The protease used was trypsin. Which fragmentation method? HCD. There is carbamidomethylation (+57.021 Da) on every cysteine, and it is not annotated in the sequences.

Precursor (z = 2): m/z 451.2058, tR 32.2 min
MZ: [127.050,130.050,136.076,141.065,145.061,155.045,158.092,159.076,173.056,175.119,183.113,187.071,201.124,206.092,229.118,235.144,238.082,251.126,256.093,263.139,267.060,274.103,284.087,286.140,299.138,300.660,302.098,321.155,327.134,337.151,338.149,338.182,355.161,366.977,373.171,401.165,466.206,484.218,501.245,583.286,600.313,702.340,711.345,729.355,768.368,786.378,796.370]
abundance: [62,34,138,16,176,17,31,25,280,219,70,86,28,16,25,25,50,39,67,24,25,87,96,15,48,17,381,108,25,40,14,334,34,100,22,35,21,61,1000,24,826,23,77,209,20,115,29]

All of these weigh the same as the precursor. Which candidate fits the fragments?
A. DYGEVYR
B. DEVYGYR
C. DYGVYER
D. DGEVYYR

Choice D, DGEVYYR.

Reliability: 99%
Peak annotations: 501.245 -> y3; 600.313 -> y4; 302.098 -> b3; 338.182 -> y2; 173.056 -> b2; 175.119 -> y1; 729.355 -> y5; 145.061 -> a2; 136.076 -> immonium Y; 786.378 -> y6; 321.155 -> y2-NH3; 284.087 -> b3-H2O; 274.103 -> a3; 187.071 -> internal GE; 711.345 -> y5-H2O; 484.218 -> y3-NH3; 299.138 -> internal YY-CO; 401.165 -> b4; 158.092 -> y1-NH3; 201.124 -> internal EV-CO; 229.118 -> internal EV; 327.134 -> internal YY; 159.076 -> internal GE-CO; 235.144 -> internal VY-CO; 583.286 -> y4-NH3; 263.139 -> internal VY; 373.171 -> a4; 768.368 -> y6-H2O; 155.045 -> b2-H2O; 300.660 -> y4^2; 286.140 -> internal GEV